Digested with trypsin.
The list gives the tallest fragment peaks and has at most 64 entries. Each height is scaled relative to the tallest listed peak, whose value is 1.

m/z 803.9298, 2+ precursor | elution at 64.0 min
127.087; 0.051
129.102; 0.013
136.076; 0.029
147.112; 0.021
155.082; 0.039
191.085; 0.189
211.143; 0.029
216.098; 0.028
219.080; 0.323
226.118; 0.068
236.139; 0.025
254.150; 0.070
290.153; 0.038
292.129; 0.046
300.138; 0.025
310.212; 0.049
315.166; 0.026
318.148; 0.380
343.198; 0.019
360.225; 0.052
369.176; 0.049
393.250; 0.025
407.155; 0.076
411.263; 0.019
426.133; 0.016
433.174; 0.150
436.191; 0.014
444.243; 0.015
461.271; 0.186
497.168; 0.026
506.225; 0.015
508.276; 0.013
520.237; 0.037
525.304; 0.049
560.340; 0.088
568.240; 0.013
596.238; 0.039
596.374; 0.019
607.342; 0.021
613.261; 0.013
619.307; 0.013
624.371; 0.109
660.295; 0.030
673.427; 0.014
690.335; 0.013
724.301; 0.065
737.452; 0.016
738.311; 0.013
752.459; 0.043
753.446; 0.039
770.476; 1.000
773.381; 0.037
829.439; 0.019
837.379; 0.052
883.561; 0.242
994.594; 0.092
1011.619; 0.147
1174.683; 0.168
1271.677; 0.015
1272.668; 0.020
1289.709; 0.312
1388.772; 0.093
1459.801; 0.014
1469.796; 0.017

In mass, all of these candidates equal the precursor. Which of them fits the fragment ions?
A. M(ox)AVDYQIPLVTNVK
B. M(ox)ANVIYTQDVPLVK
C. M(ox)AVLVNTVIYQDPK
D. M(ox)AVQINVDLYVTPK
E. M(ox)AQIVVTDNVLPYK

M(ox)AVDYQIPLVTNVK, option A. Matched b and y ions stand at 17 for A, 4 for B, 6 for C, 7 for D and 4 for E.

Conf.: 0.99
Fragment ions:
129.102	y1-H2O
136.076	immonium Y
147.112	y1
155.082	b2-CH4SO
191.085	a2
211.143	IP internal
216.098	TN internal
219.080	b2
254.150	b3-CH4SO
290.153	a3
292.129	YQ internal
300.138	b3-H2O
310.212	PLV internal
315.166	VTN internal
318.148	b3
343.198	y3-NH3
360.225	y3
369.176	b4-CH4SO
407.155	DYQ internal
411.263	PLVT internal
433.174	b4
444.243	y4-NH3
461.271	y4
506.225	VDYQ internal
520.237	DYQI internal
525.304	PLVTN internal
560.340	y5
568.240	a5
596.238	b5
624.371	PLVTNV internal
660.295	b6-CH4SO
673.427	y6
724.301	b6
752.459	y7-H2O
753.446	y7-NH3
770.476	y7
773.381	b7-CH4SO
837.379	b7
883.561	y8
994.594	y9-NH3
1011.619	y9
1174.683	y10
1289.709	y11
1388.772	y12